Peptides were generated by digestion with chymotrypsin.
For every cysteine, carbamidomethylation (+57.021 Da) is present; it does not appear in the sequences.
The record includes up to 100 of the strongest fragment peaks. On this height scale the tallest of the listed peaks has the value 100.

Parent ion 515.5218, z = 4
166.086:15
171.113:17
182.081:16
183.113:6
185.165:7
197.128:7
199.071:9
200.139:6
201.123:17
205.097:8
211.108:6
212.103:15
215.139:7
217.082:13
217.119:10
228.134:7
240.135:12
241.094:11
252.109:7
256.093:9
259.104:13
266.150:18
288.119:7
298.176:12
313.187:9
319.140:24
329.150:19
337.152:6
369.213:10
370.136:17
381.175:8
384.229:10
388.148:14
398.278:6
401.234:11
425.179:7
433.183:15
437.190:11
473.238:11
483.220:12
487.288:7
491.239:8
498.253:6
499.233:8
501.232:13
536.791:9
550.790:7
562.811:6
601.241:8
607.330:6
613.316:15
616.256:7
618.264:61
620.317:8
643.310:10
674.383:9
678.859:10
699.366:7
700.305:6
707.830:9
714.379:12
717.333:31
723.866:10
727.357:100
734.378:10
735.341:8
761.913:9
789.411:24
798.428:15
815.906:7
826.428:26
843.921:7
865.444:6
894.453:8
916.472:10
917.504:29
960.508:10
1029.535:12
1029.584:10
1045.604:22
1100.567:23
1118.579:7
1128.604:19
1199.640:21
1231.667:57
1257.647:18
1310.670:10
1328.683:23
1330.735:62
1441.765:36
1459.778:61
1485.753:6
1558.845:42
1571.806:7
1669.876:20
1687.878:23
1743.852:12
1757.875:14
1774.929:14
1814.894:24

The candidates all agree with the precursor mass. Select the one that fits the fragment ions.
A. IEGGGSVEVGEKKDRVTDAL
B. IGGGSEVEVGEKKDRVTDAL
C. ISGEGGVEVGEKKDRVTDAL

B, that is, IGGGSEVEVGEKKDRVTDAL. A count of matched b and y ions gives 9 for A, 14 for B and 11 for C.

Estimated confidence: very high, 99%
Labelled peaks: b_2 at 171.113 | a_3 at 200.139 | b_3 at 228.134 | int(GGGS) at 259.104 | int(TDA) at 288.119 | a_6 at 473.238 | b_6-H2O at 483.220 | b_6 at 501.232 | y_11-H2O^2+ at 607.330 | y_6 at 674.383 | y_7 at 789.411 | y_17^2+ at 916.472 | y_8 at 917.504 | y_9 at 1045.604 | y_11 at 1231.667 | y_12 at 1330.735 | y_13-H2O at 1441.765 | y_13 at 1459.778 | y_14 at 1558.845 | y_15-H2O at 1669.876 | y_15 at 1687.878 | y_16 at 1774.929